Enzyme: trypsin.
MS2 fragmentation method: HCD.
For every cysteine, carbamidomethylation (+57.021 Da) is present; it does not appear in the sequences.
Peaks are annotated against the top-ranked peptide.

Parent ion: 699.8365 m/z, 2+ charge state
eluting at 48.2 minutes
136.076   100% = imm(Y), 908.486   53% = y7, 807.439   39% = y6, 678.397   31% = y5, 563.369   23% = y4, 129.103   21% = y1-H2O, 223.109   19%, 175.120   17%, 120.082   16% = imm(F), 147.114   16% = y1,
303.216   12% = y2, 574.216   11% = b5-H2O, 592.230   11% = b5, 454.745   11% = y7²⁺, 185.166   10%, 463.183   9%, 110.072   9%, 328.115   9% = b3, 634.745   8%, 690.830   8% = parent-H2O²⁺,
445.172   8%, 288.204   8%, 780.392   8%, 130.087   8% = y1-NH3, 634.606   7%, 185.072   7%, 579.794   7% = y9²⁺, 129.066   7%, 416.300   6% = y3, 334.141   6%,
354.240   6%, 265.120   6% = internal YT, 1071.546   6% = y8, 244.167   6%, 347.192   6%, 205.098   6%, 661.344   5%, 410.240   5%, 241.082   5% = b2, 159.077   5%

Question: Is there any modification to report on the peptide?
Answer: Yes, it is modified: cyclisation to pyroglutamate on the N-terminus.

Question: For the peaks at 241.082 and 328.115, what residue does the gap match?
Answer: Gap of 87.033 observed, consistent with residue mass 87.032 for serine (S).

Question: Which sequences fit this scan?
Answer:
#1 [Gln->pyro-Glu]-QESYTEDFIRK: 99%

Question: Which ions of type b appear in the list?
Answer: b2, b3 and b5.

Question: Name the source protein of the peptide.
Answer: Small ribosomal subunit protein uS9m (Mrps9, A6INQ7, Rattus norvegicus), residues 66 to 76.